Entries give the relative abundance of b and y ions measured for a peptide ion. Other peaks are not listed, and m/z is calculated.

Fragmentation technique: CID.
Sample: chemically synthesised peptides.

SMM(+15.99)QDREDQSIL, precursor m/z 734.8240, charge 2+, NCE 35
245.1860; 20 y2
332.2180; 20 y3
460.2766; 20 y4
494.1738; 10 b4
505.1893; 20 b8(2+)
569.2186; 140 b9(2+)
575.3035; 10 y5
609.2007; 40 b5
612.7346; 470 b10(2+)
625.7877; 20 y10(2+)
669.2767; 999 b11(2+)
691.3079; 30 y11(2+)
704.3461; 30 y6
765.3018; 30 b6
860.4472; 20 y7
894.3444; 30 b7
975.4742; 10 y8
1009.3713; 60 b8
1137.4299; 110 b9
1224.4619; 80 b10
1250.5681; 10 y10

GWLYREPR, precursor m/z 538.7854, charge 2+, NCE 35
175.1190; 80 y1
244.1080; 60 b2
272.1717; 779 y2
357.1921; 90 b3
401.2143; 10 y3
510.2747; 80 y7(2+)
520.2554; 20 b4
676.3566; 50 b5
805.3992; 999 b6
902.4519; 10 b7

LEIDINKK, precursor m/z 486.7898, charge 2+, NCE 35
147.1128; 20 y1
243.1339; 519 b2
275.2078; 20 y2
356.2180; 40 b3
365.7265; 360 y6(2+)
389.2507; 60 y3
413.7371; 20 b7(2+)
430.2478; 230 y7(2+)
471.2449; 140 b4
502.3347; 230 y4
584.3290; 50 b5
617.3617; 330 y5
698.3719; 30 b6
730.4457; 999 y6
826.4669; 40 b7
859.4883; 70 y7

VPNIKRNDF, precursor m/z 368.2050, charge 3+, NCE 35
453.7432; 90 y7(2+)
469.2643; 60 b8(2+)
502.2696; 999 y8(2+)

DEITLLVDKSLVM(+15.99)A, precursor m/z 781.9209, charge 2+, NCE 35
237.0903; 130 y2
245.0768; 10 b2
336.1588; 150 y3
358.1609; 20 b3
449.2428; 40 y4
459.2086; 40 b4
536.2748; 80 y5
552.8203; 20 y10(2+)
572.2926; 70 b5
614.3452; 30 b11(2+)
659.8862; 10 y12(2+)
664.3698; 230 y6
685.3767; 210 b6
724.4075; 30 y13(2+)
737.3971; 999 b13(2+)
784.4451; 20 b7
878.4652; 290 y8
899.4720; 50 b8
991.5493; 220 y9
1027.5670; 60 b9
1104.6333; 40 y10
1114.5990; 90 b10
1205.6810; 50 y11
1227.6831; 350 b11
1326.7515; 739 b12

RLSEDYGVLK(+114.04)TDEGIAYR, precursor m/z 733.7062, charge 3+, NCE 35
243.6372; 10 b4(2+)
270.1924; 10 b2
338.1823; 120 y2
354.6874; 20 y6(2+)
357.2245; 30 b3
409.2194; 290 y3
411.1931; 30 b7(2+)
412.2009; 10 y7(2+)
460.7273; 60 b8(2+)
462.7247; 10 y8(2+)
486.2671; 100 b4
517.2693; 30 b9(2+)
522.3035; 80 y4
579.3250; 320 y5
583.7936; 410 y9(2+)
601.2940; 320 b5
638.3382; 160 b10(2+)
640.3357; 549 y10(2+)
688.8621; 170 b11(2+)
689.8699; 270 y11(2+)
708.3675; 360 y6
718.3806; 120 y12(2+)
746.3755; 60 b12(2+)
764.3574; 180 b6
799.9123; 210 y13(2+)
810.8969; 60 b13(2+)
821.3788; 340 b7
823.3945; 440 y7
839.4076; 30 b14(2+)
857.4258; 50 y14(2+)
895.9496; 210 b15(2+)
920.4472; 989 b8
924.4421; 999 y8
931.4681; 80 b16(2+)
1012.9998; 130 b17(2+)
1022.0051; 30 y17(2+)
1033.5312; 739 b9
1166.5801; 220 y9
1275.6692; 30 b10
1279.6641; 60 y10

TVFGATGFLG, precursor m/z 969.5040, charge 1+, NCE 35
476.2504; 19 b5
494.2609; 96 y5
565.2980; 19 y6
577.2980; 58 b6
622.3195; 135 y7
634.3195; 77 b7
769.3879; 365 y8
781.3879; 596 b8
894.4720; 999 b9